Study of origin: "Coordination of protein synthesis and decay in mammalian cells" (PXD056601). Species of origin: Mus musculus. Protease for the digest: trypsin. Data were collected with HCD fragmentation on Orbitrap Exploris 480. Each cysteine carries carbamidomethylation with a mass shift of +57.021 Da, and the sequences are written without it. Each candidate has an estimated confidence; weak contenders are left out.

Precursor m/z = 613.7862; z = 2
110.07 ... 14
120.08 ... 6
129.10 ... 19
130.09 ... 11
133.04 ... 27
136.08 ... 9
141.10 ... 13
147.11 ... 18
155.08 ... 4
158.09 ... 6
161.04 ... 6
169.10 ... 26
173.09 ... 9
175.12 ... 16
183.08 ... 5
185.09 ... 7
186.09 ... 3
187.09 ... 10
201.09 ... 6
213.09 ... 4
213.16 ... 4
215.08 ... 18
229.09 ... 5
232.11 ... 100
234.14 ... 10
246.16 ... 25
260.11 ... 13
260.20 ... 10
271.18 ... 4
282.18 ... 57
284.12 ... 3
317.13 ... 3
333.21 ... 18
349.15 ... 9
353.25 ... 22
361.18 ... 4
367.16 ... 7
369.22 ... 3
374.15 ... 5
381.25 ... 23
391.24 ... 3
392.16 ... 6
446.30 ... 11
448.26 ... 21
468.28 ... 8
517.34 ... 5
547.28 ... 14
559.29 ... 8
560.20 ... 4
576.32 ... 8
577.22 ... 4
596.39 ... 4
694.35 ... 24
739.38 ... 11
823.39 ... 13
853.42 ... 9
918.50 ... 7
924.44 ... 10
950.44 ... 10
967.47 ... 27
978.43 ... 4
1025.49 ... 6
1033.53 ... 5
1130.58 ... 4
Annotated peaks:
147.11 y1 +K
260.20 y2 +L
391.24 y3 +M
448.26 y4 +G
576.32 y5 +Q
739.38 y6 +Y
853.42 y7 +N
967.47 y8 +N
260.11 b2 +CV
374.15 b3 +N
129.10 y1-H2O
130.09 y1-NH3
559.29 y5-NH3
950.44 y8-NH3
133.04 a1
232.11 a2
317.13 internal QGM
349.15 internal YQG
392.16 internal NNY
136.08 imm(Y)
Best candidate: CVNNYQGMLK
Posterior probability: 99%
Runners-up: none close
Mods: only the fixed ones; Formula: C51H83N15O16S2; Mass error: -0.4 ppm; Order taken from the database: C1-V2
Probable second peptide in the scan: EATTEFSVDAR, charge 2, m/z 613.29; its peaks: y1 175.12, b2 201.09, y2 246.16, y3 361.18, y5 547.28, y6 694.35, y7 823.39, y8 924.44, y9 1025.49